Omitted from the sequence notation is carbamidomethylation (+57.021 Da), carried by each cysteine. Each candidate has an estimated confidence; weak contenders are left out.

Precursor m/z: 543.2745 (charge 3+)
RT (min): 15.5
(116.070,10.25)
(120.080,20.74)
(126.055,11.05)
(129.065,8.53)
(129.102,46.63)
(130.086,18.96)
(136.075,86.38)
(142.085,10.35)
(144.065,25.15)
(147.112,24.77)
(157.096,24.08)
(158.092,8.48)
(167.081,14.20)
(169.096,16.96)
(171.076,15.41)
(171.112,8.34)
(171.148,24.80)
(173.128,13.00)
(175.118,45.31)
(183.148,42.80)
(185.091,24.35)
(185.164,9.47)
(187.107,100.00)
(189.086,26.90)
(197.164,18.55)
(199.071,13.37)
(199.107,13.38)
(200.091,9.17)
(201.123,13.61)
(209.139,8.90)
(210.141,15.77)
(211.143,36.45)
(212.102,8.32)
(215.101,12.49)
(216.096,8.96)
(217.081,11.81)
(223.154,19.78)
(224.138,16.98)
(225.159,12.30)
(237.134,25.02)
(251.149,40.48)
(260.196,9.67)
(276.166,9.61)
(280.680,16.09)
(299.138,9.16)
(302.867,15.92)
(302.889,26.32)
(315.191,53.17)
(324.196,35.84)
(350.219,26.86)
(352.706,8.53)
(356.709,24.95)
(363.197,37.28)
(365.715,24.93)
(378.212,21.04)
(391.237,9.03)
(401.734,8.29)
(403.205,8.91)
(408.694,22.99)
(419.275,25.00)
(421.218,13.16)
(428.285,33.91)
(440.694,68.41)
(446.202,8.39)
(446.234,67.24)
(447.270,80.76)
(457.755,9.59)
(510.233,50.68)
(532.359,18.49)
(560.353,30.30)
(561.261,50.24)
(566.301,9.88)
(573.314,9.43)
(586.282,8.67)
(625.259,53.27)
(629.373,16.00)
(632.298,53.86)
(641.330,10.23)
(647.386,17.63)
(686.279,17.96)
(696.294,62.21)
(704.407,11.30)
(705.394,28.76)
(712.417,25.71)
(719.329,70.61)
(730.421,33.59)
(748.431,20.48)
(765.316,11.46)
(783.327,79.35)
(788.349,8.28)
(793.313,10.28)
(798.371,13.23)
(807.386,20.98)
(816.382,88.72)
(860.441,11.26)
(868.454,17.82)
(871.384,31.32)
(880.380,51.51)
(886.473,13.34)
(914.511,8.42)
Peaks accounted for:
y8-CH4SO 816.382
b4 447.270
y7 783.327
y7-CH4SO 719.329
y8(2+) 440.694
y4-CH4SO 446.234
y6 696.294
y6-CH4SO 632.298
y5 625.259
b6-H2O(2+) 315.191
y8 880.380
y4 510.233
y5-CH4SO 561.261
y1 175.118
a2 183.148
y3 363.197
b2 211.143
b6(2+) 324.196
b7-H2O 730.421
b5 560.353
int(LVH) 350.219
a4 419.275
b7-H2O(2+) 365.715
y8-CH4SO(2+) 408.694
b7 748.431
a5 532.359
b6 647.386
b4(2+) 224.138
b5(2+) 280.680
b6-H2O 629.373
y7-H2O 765.316
y2 276.166
b9-H2O(2+) 457.755
y1-NH3 158.092
b9-H2O 914.511
Best candidate: PLVHLSTPSADM(ox)STR (99%)
Elemental formula: C68H114N20O24S; Monoisotopic mass: 1626.8036 Da; Mass error: -1.2 ppm; Matched intensity: 52%; Bond coverage: 12 of 14; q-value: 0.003; Precursor neutral mass: 1626.802 Da; Residues whose order the peaks leave open: P1-L2, V3-H4

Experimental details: Organism: Mus musculus. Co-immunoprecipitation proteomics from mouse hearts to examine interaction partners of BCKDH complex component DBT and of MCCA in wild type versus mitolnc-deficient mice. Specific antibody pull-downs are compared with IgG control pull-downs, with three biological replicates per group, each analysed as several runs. For digestion, trypsin was used. Fragmentation by HCD; spectra measured on Q Exactive.